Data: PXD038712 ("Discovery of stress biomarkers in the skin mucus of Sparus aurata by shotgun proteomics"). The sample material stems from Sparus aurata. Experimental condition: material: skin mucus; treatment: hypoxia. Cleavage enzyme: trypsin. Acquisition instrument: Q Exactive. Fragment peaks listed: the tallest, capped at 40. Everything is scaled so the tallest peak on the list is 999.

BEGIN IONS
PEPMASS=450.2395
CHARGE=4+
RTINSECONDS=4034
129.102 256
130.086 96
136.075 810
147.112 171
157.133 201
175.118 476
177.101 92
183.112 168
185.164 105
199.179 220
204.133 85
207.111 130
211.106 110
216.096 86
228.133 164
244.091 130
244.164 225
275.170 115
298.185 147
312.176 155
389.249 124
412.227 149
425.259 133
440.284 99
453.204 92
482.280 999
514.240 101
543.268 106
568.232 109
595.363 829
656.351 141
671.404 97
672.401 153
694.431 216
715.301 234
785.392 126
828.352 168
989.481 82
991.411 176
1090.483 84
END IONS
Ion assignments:
imm. Y	136.075
y1	175.118
b2-NH3	211.106
internal-QD-CO	216.096
b2	228.133
internal-QD	244.091
y5++	298.185
y2	312.176
y3	425.259
b4-H2O	453.204
y4	482.280
y5	595.363
y6	694.431
Sequences that fit:
  INQDRQEGYVLGLHR | 0.99
Formula: C77H124N26O24; Share of listed intensity explained: 53%; Protein: Fetuin B (LOC115591718, A0A671VS13); Protein positions: 132-146; Protein's organism: Sparus aurata; Neutral mass: 1796.929 Da
Likely also present: INEGFELMHAGK, charge 3, m/z 449.22; its peaks: y1 147.112, y2 204.133, y3 275.170, y4 412.227, y5 543.268, y6 656.351, y7 785.392, y9 989.481